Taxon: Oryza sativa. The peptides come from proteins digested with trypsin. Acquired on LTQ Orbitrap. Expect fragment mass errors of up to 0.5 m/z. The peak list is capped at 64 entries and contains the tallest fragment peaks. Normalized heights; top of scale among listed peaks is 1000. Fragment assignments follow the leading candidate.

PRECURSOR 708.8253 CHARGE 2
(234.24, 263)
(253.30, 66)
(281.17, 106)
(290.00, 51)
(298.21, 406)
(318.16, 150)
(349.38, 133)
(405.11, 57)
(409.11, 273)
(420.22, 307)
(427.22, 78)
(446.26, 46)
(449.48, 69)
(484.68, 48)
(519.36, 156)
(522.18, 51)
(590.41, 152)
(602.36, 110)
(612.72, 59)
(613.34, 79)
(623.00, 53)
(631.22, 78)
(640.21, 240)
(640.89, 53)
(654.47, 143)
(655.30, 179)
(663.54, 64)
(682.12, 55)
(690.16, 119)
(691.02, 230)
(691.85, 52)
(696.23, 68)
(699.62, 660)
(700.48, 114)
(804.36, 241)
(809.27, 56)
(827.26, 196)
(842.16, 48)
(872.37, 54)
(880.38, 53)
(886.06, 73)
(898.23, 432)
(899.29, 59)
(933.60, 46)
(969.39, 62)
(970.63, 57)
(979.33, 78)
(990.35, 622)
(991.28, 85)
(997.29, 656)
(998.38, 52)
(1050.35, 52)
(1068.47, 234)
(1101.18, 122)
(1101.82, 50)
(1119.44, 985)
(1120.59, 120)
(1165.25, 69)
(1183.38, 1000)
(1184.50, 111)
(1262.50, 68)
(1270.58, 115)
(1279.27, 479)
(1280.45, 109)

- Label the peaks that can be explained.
  234.24 [y_2], 349.38 [y_3], 420.22 [y_4], 519.36 [y_5], 590.41 [y_6], 804.36 [y_8], 933.60 [y_9], 990.35 [y_10], 1119.44 [y_11], 1279.27 [y_12], 640.21 [y_12^2], 298.21 [b_2], 427.22 [b_3], 827.26 [b_7], 898.23 [b_8], 997.29 [b_9], 1068.47 [b_10], 1183.38 [b_11], 1270.58 [b_12], 1262.50 [y_12-NH3], 409.11 [b_3-H2O], 696.23 [b_6-H2O], 809.27 [b_7-H2O], 880.38 [b_8-H2O], 979.33 [b_9-H2O], 1050.35 [b_10-H2O], 969.39 [a_9], 699.62 [prec-H2O^2], 899.29 [b_8+i], 991.28 [y_10+i], 998.38 [b_9+i], 1120.59 [y_11+i], 1184.50 [b_11+i], 1280.45 [y_12+i]

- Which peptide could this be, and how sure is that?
  HC(cam)EGETLAVADSK - 99%

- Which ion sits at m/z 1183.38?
  m/z 1183.38 is labelled b_11, which refers to the first 11 residues (HCEGETLAVAD), charge 1+.

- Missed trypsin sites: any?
  None.